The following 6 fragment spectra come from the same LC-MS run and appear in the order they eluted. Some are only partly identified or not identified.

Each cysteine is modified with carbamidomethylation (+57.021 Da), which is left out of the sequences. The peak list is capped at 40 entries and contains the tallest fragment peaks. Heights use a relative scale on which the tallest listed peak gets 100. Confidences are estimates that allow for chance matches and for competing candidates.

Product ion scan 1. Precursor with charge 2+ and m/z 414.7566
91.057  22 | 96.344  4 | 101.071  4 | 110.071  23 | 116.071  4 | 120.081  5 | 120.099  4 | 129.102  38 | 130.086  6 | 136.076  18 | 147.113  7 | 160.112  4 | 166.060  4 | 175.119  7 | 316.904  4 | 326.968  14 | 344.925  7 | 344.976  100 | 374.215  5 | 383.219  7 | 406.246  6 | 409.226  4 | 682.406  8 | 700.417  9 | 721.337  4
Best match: unassigned

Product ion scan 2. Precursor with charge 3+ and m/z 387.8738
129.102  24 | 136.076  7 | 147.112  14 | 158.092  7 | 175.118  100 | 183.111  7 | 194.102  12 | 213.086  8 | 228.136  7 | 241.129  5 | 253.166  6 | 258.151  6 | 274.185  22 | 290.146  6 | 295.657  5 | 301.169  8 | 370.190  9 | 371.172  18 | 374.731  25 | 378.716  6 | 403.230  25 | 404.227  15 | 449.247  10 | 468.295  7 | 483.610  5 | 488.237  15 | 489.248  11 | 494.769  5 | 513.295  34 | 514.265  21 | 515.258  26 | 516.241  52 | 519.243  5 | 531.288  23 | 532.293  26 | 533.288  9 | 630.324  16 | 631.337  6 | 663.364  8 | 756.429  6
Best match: not identified

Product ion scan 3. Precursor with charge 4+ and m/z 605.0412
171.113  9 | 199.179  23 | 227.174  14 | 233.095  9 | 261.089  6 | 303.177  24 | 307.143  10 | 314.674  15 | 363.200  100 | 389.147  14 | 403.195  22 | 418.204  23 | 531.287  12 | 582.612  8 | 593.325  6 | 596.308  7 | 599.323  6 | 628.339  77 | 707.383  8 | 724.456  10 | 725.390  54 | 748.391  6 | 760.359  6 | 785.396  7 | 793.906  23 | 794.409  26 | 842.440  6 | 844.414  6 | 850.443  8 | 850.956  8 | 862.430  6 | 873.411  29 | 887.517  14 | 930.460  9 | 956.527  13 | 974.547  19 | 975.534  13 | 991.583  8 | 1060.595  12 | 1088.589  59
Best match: AVMEQIPEIHKESLDQFDCK - 60%
Ion assignments: b2+ (171.113), y2+ (307.143), y14+++ (582.612), y12++ (760.359), b14-H2O++ (794.409), y14++ (873.411)

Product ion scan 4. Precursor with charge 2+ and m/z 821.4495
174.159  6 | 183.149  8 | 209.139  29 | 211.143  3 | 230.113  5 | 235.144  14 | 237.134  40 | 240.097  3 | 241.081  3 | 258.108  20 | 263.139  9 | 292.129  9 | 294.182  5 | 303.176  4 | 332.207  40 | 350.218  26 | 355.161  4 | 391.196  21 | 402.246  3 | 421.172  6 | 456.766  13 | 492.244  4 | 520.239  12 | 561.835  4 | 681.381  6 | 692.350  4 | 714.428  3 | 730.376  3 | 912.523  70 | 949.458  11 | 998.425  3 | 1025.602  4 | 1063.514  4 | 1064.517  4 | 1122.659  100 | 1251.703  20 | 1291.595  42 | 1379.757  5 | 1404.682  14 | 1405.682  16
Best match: no reliable match
Several fragments fit a peptide of similar m/z: HVIPMNPNTDDLFK, charge 2, m/z 820.91; its peaks: b2+ (237.134), y2+ (294.182), b3+ (350.218), b6+ (692.350), y8+ (949.458), y11+ (1291.595), y12+ (1404.682)

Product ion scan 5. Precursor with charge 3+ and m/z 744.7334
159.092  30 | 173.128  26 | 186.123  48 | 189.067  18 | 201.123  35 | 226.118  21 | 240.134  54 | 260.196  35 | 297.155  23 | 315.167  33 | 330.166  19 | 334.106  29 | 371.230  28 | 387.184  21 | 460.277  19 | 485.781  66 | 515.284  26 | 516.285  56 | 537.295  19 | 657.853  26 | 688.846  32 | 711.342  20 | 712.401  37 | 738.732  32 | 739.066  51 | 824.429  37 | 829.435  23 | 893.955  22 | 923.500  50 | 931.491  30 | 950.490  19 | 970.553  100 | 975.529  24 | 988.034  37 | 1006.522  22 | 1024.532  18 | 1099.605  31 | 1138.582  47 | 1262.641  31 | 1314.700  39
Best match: EKLCFLDKVEPQATIAEIK - 90%
Elemental formula: C100H166N24O31S | Precursor error: -3.9 ppm | Bond coverage: 6 of 18 | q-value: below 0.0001 | Order taken from the database: E1-K2, C4-V9, P11-I15, A16-E17, I18-K19
Ion assignments: internal PQ (226.118), b2-H2O+ (240.134), y2+ (260.196), internal PQA (297.155), b3+ (371.230), y4+ (460.277), y9++ (485.781), y13-H2O++ (712.401), prec-H2O+++ (738.732), prec-NH3+++ (739.066), y16++ (931.491), y9+ (970.553), y17++ (988.034), y10+ (1099.605), b10+ (1262.641)

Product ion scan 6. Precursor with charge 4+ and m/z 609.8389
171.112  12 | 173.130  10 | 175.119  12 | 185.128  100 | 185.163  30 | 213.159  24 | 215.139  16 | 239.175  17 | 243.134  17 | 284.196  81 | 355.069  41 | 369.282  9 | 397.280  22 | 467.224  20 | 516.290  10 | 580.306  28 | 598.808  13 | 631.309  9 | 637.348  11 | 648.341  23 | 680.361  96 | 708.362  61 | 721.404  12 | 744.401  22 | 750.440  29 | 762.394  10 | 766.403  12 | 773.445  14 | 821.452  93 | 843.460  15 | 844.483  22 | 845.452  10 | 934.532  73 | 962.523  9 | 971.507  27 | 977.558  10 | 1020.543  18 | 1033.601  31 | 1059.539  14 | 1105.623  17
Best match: unidentified

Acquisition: Source species: Cricetulus griseus. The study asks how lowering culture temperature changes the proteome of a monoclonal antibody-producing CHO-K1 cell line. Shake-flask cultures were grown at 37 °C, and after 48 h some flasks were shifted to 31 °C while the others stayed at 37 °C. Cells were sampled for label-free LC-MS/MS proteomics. Sample conditions: strain: CHO-K1 (monoclonal antibody producing); material: cells; medium: SFM-II; treatment: temperature shift to 31 °C. Digestion enzyme: trypsin. For these measurements the instrument was Orbitrap Eclipse and fragmentation was done by HCD.